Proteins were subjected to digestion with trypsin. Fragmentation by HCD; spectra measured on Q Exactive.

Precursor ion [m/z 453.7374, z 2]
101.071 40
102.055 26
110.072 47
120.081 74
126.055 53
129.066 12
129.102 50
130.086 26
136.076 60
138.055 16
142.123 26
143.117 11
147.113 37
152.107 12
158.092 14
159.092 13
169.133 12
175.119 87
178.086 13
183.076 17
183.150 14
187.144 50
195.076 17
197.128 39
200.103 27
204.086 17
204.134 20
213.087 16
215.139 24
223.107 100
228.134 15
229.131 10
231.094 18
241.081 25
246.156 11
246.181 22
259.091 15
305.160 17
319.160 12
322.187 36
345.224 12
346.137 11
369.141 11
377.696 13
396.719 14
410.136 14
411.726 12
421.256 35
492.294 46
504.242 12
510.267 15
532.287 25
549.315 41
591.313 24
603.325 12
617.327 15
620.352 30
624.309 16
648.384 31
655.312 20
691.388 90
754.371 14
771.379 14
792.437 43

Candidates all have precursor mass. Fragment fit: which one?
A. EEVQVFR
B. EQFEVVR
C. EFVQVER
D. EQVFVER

Answer A: EEVQVFR.

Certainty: 0.99
Fragment ions: 101.07 is imm Q, 102.06 is a1, 120.08 is imm F, 158.09 is y1-NH3, 175.12 is y1, 231.09 is a2, 241.08 is b2-H2O, 259.09 is b2, 305.16 is y2-NH3, 322.19 is y2, 421.26 is y3, 532.29 is y4-NH3, 549.32 is y4, 648.38 is y5